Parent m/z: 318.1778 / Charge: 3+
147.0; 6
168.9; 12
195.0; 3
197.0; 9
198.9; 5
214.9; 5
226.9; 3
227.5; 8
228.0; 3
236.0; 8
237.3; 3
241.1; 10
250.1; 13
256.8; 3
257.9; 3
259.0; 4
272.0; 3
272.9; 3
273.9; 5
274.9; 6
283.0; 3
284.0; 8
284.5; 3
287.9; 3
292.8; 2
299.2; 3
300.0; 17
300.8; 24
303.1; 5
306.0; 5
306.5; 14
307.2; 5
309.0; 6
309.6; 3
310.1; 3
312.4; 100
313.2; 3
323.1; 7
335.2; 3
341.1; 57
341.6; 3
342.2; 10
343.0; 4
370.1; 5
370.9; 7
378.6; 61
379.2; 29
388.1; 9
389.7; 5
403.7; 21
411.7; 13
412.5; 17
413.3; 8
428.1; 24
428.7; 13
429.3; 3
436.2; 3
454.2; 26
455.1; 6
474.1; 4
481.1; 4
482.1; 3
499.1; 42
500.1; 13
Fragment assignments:
147.0,y1
168.9,a2
197.0,b2
227.5,y4²⁺
241.1,b5-H2O²⁺
250.1,b5²⁺
284.0,y2 or b3
306.5,b6²⁺
312.4,parent-H2O³⁺
341.1,y3
378.6,y7²⁺
403.7,b8²⁺
428.1,y8²⁺
454.2,y4
455.1,y4 iso1
499.1,b5
500.1,b5 iso1
ID: PVSSQIGHK - 0.98
Elemental formula: C41H69N13O13 | Calculated monoisotopic mass: 951.5138 Da | Precursor error: -2.3 ppm | Cleavages seen: 5 of 8 | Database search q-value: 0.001 | Peptide ends: one end was not made by the enzyme

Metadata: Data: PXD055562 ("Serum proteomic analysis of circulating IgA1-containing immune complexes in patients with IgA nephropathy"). Digest: trypsin. Instrument of acquisition: LTQ Orbitrap Velos. Fragment masses are of low resolution, good to about 0.5 m/z.